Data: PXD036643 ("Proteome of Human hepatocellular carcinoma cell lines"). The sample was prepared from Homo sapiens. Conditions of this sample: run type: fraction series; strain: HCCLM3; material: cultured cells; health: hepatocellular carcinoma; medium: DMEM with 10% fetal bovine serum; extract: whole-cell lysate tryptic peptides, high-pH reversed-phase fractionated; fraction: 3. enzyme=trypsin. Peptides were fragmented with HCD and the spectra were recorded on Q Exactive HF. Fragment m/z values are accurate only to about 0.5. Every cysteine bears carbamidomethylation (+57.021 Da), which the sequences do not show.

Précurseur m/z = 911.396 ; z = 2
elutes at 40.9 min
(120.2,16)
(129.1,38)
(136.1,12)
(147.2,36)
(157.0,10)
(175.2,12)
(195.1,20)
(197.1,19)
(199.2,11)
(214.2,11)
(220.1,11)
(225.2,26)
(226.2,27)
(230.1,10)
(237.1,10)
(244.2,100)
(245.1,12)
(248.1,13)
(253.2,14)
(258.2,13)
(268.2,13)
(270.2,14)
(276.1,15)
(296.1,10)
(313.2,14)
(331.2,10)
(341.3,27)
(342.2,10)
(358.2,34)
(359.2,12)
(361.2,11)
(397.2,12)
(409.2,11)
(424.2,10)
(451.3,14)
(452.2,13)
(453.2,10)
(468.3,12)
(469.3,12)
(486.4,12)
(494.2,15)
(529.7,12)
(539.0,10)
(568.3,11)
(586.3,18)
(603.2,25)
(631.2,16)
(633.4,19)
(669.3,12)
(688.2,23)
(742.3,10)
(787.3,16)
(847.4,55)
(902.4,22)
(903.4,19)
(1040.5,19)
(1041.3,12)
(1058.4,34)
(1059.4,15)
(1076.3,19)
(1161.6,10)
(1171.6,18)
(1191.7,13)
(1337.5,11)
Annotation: 147.2 y(1) +K; 244.2 y(2) +P; 358.2 y(3) +N; 486.4 y(4) +Q; 633.4 y(5) +F; 1191.7 y(11); 248.1 b(2) +CS; 494.2 b(4) +MD; 631.2 b(5) +H; 688.2 b(6) +G; 787.3 b(7) +V; 1076.3 b(10) +DSS; 129.1 y(1)-H2O; 226.2 y(2)-H2O; 341.3 y(3)-NH3; 468.3 y(4)-H2O; 469.3 y(4)-NH3; 230.1 b(2)-H2O; 361.2 b(3)-H2O; 1058.4 b(10)-H2O; 1171.6 b(11)-H2O; 220.1 a(2); 603.2 a(5); 120.2 immonium F; 359.2 y(3) 13C; 1059.4 b(10)-H2O 13C
Peptide: CSMDHGVDSSIFQNPK [high, 99%]
Formula: C75H116N22O27S2 | Calculated mass: 1820.7822 Da | Intensity explained: 52% | Source protein: Activating signal cointegrator 1 complex subunit 1 (ASCC1, Q8N9N2) | Taxon: Homo sapiens | Measured neutral mass: 1820.777 Da